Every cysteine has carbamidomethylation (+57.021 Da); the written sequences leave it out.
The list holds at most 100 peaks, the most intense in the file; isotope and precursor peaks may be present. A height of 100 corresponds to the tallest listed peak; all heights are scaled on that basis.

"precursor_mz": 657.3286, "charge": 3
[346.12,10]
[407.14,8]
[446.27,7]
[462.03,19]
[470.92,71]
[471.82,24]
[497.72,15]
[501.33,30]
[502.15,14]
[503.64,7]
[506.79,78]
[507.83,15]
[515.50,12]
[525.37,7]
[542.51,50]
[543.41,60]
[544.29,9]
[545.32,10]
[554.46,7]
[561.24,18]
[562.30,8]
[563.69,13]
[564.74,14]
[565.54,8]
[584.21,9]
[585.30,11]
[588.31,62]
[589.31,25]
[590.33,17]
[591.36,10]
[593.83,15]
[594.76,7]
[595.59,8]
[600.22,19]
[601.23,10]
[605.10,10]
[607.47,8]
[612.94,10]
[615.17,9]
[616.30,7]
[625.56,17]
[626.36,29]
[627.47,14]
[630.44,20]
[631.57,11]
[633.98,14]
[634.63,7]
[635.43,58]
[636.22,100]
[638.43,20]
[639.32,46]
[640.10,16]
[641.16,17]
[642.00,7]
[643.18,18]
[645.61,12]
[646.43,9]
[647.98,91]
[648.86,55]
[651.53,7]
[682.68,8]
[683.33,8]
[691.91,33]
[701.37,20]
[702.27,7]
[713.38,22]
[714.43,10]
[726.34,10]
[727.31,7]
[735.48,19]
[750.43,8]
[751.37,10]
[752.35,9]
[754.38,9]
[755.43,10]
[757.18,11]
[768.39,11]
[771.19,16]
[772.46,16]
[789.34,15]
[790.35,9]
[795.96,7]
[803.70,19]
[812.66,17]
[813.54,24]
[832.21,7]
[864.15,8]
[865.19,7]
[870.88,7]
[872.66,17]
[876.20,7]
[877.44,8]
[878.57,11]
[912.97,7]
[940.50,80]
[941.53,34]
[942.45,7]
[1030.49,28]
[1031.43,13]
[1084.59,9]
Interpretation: TDEPVSGATTAPAALSPQEK
Est. probability: 0.99
Formula: C83H136N22O33; Calculated monoisotopic mass: 1968.9640 Da; Error: -0.0 ppm; Share of listed intensity explained: 28%; Protein's organism: Mus musculus; Observed mass: 1968.964 Da; Order not shown by the fragments: T1-D2, P4-A8, T9-A11, P12-A13, P17-K20
Peak identities: 940.50 [y9]; 470.92 [y9++]; 588.31 [y5]; 635.43 [b14++]; 941.53 [y9 isotope]; 691.91 [b15++]; 501.33 [y4]; 1030.49 [b11]; 589.31 [y5 isotope]; 701.37 [y6]; 735.48 [b16++]; 772.46 [y7]; 1031.43 [b11 isotope]; 346.12 [b3]; 755.43 [y7-NH3 or y16-H2O++]; 754.38 [y7-H2O]; 607.47 [y12++]; 877.44 [y18++]; 702.27 [y6 isotope]

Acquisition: Biological source: Mus musculus. Proteolysis: trypsin. MS instrument: Orbitrap Fusion Lumos | fragmentation: CID. Low-resolution MS/MS; allow 0.5 m/z on fragment masses.